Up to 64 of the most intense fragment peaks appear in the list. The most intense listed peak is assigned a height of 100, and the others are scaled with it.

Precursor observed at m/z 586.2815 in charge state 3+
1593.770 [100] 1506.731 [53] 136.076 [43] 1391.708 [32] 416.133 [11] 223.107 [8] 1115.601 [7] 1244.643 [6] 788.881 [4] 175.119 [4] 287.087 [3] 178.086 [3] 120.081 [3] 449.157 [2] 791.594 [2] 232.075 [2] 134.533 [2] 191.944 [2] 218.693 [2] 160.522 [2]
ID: YSDFEWLRNELER
Confidence in the match: 99%
Formula: C79H113N21O25
Theoretical neutral mass: 1755.8216 Da
Precursor error: +0.6 ppm
Bonds covered: 6 of 12
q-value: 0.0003
Order not fixed by the main ion series: W6-E12
Interpreted peaks:
1593.770 [100] [y12] 1506.731 [53] [y11] 136.076 [43] [imm Y] 1391.708 [32] [y10] 416.133 [11] [none] 223.107 [8] [a2] 1115.601 [7] [y8] 1244.643 [6] [y9] 788.881 [4] [y12-NH3^2] 175.119 [4] [y1] 287.087 [3] [none] 178.086 [3] [none] 120.081 [3] [imm F] 449.157 [2] [none] 791.594 [2] [none] 232.075 [2] [none] 134.533 [2] [none] 191.944 [2] [none] 218.693 [2] [none] 160.522 [2] [none]

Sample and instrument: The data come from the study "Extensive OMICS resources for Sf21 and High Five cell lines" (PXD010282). Species listed for the study: Spodoptera frugiperda and Trichoplusia ni. The sample: strain: High Five; material: cells; extract: tryptic peptides, high pH reversed-phase prefractionated; method: MaxQuant Andromeda peak list, HCD FTMS. Proteins were subjected to digestion with trypsin. Processing: isotope clusters collapsed and converted to charge 1; other peaks left as measured.